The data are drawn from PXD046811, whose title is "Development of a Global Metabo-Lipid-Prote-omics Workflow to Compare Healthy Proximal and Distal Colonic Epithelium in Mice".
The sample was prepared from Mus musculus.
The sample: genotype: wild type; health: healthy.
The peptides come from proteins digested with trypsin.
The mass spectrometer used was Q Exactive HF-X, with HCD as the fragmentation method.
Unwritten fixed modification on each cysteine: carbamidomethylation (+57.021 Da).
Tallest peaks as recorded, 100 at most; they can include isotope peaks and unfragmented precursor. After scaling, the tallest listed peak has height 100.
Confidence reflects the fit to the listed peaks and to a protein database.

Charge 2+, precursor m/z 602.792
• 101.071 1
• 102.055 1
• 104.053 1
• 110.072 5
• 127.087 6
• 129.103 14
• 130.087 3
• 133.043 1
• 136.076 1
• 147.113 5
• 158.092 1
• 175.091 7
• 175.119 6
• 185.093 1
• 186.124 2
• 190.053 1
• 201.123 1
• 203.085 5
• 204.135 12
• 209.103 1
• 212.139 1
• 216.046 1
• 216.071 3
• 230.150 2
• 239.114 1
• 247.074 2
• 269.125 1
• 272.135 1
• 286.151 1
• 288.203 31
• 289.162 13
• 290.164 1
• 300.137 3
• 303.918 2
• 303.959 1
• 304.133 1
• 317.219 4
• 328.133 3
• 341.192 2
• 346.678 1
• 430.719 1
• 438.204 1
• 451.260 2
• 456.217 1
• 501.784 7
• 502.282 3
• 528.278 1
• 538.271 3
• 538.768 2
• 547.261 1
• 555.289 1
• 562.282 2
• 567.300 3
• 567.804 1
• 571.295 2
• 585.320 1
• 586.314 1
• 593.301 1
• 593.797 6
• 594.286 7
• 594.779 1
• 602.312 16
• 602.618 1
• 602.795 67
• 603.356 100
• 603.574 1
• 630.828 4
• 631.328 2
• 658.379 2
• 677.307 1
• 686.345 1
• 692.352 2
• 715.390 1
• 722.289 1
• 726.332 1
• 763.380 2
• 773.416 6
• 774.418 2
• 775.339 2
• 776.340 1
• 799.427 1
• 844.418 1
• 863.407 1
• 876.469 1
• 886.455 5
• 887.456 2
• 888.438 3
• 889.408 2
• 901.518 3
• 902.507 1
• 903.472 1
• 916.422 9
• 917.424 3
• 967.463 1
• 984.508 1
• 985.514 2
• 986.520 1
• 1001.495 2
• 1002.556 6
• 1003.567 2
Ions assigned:
ion	m/z
a1	102.055
C(cam) immonium	133.043
y1-NH3	158.092
y1	175.119
b2-NH3	269.125
y2-NH3	272.135
b2	286.151
y2	289.162
y2 13C	290.164
b4	528.278
y8^2+	538.271
y8^2+ 13C	538.768
prec^2+	602.795
y5	677.307
b7	916.422
b7 13C	917.424
Assignment: ERLELCDNR
Estimated probability: 99%
Modifications: only the fixed ones | Chemical formula: C47H81N17O18S | Matched intensity: 25% | Cleavages seen: 5 of 8 | Protein's organism: Mus musculus
Probably co-isolated: AMTKDNNLLGK, 2+, precursor 602.82. Ions: y1 147.113, b2 203.085, y2 204.135, b3 304.133, y3 317.219, y7 773.416, b7 775.339, y9 1002.556